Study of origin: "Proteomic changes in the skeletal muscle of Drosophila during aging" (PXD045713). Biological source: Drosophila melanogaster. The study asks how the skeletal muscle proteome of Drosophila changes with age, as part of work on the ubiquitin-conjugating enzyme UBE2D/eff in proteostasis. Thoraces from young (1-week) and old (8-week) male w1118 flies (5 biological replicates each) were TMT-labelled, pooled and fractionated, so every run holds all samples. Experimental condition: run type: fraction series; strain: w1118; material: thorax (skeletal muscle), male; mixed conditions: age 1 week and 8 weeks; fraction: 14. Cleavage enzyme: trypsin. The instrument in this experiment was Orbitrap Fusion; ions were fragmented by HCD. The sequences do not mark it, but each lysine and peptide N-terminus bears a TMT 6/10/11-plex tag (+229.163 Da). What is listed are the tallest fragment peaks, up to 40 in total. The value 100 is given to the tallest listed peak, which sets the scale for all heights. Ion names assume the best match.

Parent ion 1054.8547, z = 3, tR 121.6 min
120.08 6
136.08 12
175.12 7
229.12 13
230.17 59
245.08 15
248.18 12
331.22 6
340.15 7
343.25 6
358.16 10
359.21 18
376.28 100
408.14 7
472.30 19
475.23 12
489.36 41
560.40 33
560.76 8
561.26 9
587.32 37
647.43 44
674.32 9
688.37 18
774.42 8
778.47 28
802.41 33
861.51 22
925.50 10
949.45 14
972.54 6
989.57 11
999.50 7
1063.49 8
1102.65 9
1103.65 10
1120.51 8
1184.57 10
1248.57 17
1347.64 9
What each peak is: 376.28: y1+ +K | 489.36: y2+ +I | 560.40: y3+ +A | 647.43: y4+ +S | 778.47: y5+ +M | 925.50: y6+ +M[Oxidation] | 359.21: b1+ +E | 472.30: b2+ +I | 587.32: b3+ +D | 688.37: b4+ +T | 802.41: b5+ +N | 949.45: b6+ +M[Oxidation] | 1063.49: b7+ +N | 1120.51: b8+ +G | 1248.57: b9+ +Q | 1347.64: b10+ +V | 861.51: y6-CH4SO+ | 989.57: y7-CH4SO+ | 1102.65: y8-CH4SO+ | 999.50: b7-CH4SO+ | 1184.57: b9-CH4SO+ | 331.22: a1+ | 774.42: a5+ | 229.12: internal-ID | 245.08: internal-DE | 340.15: internal-ELD-H2O | 358.16: internal-ELD | 408.14: internal-DEY | 136.08: imm(Y) | 230.17: tag ion | 1103.65: y8-CH4SO+ 13C
Proposed sequence: EIDTNM[Oxidation]NGQVELDEYLQM[Oxidation]MSAIK
Probability correct: 0.98
Modified residues: oxidation on M6 and oxidation on M18 | Elemental formula: C128[13C]8H222N30[15N]2O47S3 | Theoretical neutral mass: 3161.5336 Da | Precursor mass error: +2.7 ppm | Bond coverage: 16 of 22 | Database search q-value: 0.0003 | From protein: Glycerol-3-phosphate dehydrogenase (Gpo1, Q7K569) | Location: 665-687 | Organism: Drosophila melanogaster | Precursor neutral mass: 3161.542 Da